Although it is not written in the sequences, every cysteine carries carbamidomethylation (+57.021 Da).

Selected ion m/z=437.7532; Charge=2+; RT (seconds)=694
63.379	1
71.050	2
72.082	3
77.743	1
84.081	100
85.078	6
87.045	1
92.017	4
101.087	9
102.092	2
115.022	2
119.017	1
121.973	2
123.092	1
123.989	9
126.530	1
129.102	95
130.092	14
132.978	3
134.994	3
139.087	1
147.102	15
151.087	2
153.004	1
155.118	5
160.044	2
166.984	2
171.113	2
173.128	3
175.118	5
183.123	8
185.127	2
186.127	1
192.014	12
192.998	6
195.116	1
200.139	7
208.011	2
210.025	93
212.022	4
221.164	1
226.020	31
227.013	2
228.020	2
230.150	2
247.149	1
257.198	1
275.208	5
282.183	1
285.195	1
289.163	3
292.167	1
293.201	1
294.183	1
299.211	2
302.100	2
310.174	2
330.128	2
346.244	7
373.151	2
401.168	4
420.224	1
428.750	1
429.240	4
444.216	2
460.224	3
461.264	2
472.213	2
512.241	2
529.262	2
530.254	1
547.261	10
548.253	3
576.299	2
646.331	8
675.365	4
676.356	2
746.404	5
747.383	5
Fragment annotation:
m/z 72.08: imm(V)
m/z 84.08: imm(K-NH3)
m/z 129.10: y1-H2O
m/z 200.14: b2
m/z 257.20: y2-H2O
m/z 275.21: y2
m/z 282.18: b3-NH3
m/z 299.21: b3
m/z 346.24: y3
m/z 428.75: precursor-H2O^2
m/z 429.24: precursor-NH3^2
m/z 461.26: y4
m/z 512.24: b5-NH3
m/z 529.26: b5
m/z 576.30: y5
m/z 675.37: y6
m/z 746.40: y7
Top hit: KAVDDAKK [very likely, 90%]
Elemental formula: C37H67N11O13
Theoretical neutral mass: 873.4920 Da
Bond coverage: 6 of 7
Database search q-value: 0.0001
Protein: Small ribosomal subunit protein uS5 (rpsE, P66581)
Position in protein: 61-68
Residues whose order the peaks leave open: none

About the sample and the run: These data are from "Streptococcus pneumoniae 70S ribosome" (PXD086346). The sample was sourced from Streptococcus pneumoniae TIGR4. Enzyme used for proteolysis: trypsin. Data were collected on Q Exactive HF.